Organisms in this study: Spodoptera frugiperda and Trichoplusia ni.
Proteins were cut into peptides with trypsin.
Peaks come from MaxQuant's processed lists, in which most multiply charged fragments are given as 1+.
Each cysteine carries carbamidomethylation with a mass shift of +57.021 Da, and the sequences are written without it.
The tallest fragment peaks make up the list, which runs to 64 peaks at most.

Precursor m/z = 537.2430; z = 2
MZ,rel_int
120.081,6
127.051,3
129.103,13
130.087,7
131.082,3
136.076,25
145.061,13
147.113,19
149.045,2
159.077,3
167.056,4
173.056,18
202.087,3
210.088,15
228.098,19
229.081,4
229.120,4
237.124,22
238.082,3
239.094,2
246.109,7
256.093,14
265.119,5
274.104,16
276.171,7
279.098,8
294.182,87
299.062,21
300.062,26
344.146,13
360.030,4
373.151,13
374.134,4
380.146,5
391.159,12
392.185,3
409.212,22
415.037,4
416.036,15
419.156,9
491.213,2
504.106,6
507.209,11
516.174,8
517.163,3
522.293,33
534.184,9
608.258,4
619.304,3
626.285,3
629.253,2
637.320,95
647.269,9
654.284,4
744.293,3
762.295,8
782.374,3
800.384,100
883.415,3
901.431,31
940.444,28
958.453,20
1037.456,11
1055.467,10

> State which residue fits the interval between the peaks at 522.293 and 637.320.
The peaks are 115.027 apart, matching aspartate (D) with residue mass 115.027.

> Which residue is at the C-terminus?
K, lysine.

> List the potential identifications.
N(deam)GTYDLDFK (0.99)

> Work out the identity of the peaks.
* 120.081 = F immonium
* 129.103 = y1-18
* 130.087 = y1-17
* 131.082 = int GT-28
* 136.076 = Y immonium
* 145.061 = a2
* 147.113 = y1
* 159.077 = int GT
* 173.056 = b2
* 229.120 = int DL
* 237.124 = int TY-28
* 246.109 = a3
* 256.093 = b3-18
* 265.119 = int TY
* 274.104 = b3
* 276.171 = y2-18
* 279.098 = int YD
* 294.182 = y2
* 344.146 = int DLD
* 380.146 = int TYD
* 392.185 = y3-17
* 409.212 = y3
* 419.156 = b4-18
* 491.213 = int DLDF
* 507.209 = int YDLD
* 522.293 = y4
* 534.184 = b5-18
* 619.304 = y5-18
* 637.320 = y5
* 647.269 = b6-18
* 762.295 = b7-18
* 782.374 = y6-18
* 800.384 = y6
* 883.415 = y7-18
* 901.431 = y7
* 940.444 = y8-18
* 958.453 = y8

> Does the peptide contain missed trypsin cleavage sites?
Zero missed sites.

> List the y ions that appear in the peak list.
y1, y2, y3, y4, y5, y6, y7 and y8.